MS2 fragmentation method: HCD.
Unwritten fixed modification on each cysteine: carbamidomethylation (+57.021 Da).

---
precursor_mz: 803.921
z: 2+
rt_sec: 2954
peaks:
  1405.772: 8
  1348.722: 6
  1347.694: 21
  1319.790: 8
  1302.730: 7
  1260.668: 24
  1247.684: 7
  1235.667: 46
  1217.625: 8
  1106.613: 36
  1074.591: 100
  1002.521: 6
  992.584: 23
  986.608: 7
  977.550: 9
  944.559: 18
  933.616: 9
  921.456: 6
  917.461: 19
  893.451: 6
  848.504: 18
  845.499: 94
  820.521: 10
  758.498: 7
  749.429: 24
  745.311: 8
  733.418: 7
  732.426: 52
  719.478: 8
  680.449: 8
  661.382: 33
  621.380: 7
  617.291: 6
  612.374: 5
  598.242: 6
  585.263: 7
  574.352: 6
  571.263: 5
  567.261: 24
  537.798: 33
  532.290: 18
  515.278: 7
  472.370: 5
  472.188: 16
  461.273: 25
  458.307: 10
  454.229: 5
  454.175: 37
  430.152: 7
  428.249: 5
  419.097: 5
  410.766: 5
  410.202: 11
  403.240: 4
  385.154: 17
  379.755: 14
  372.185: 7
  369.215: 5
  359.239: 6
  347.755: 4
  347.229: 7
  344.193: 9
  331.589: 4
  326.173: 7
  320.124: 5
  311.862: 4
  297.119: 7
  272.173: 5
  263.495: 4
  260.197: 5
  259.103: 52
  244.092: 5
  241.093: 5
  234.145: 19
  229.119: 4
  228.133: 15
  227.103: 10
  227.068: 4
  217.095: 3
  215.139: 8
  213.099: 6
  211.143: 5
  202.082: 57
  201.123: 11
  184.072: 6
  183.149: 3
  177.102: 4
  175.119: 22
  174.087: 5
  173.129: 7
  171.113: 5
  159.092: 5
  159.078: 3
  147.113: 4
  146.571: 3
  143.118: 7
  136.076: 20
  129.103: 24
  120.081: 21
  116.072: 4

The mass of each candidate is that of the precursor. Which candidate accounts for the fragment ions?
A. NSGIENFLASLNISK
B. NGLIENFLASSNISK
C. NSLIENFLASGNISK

A, that is, NSGIENFLASLNISK.

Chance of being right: 90%
Fragment matches: imm F 120.081, y1-H2O 129.103, y1 147.113, a2 174.087, b2-H2O 184.072, b2 202.082, y2 234.145, b3-H2O 241.093, b3 259.103, a4 344.193, y3 347.229, b4 372.185, int SLNI 428.249, y4 461.273, y5 574.352, b6-NH3 598.242, y6 661.382, y7 732.426, b7-NH3 745.311, y8 845.499, y9 992.584, y10 1106.613, y11 1235.667, y13 1405.772